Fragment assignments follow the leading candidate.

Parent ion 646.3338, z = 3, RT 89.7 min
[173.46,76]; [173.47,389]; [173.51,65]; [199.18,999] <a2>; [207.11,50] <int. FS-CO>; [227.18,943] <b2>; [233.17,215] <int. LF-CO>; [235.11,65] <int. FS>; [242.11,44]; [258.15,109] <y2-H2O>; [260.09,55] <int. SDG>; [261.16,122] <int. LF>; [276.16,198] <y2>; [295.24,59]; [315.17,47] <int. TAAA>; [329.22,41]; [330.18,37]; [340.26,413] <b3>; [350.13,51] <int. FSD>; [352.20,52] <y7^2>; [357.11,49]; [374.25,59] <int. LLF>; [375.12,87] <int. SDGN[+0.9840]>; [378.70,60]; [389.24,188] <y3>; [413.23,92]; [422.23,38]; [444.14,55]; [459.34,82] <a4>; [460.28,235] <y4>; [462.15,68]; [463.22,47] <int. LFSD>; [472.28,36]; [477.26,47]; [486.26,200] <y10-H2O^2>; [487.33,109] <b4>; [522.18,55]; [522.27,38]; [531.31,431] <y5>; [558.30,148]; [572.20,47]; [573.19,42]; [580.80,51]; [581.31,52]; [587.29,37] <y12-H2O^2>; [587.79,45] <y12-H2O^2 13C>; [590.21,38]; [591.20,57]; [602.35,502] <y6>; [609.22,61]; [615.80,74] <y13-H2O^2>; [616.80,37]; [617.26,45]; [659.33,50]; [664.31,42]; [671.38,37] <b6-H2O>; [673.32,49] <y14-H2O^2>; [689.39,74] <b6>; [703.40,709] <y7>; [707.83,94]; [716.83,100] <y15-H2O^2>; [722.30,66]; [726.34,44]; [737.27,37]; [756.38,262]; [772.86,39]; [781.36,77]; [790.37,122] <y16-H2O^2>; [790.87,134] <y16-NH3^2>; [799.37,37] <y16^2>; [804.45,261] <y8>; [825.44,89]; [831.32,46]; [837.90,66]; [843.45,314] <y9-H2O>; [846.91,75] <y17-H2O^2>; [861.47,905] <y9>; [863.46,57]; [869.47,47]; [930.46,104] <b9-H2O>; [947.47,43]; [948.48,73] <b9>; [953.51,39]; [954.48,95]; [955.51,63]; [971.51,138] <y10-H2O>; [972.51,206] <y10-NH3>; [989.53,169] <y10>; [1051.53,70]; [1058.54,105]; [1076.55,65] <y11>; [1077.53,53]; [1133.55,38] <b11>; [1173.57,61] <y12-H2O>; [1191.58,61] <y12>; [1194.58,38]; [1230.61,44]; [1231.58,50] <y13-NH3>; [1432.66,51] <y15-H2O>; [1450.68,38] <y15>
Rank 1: LLLFSDGN[+0.9840]SQGTTAAAIEK
Chance of being right: 0.90
Alternatives: n/a
Share of listed intensity explained: 73%
Backbone bonds with an ion: 15 of 18
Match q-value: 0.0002
Neutral mass: 1935.980 Da
Stretches of unproven order: S5-D6, E18-K19

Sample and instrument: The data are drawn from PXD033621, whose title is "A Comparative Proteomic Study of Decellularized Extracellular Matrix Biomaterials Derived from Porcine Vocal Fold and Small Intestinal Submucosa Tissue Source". The material is from Sus scrofa. Experimental condition: material: small intestinal submucosa; treatment: decellularized (commercial). Proteins were digested with trypsin. Measured on Orbitrap Fusion.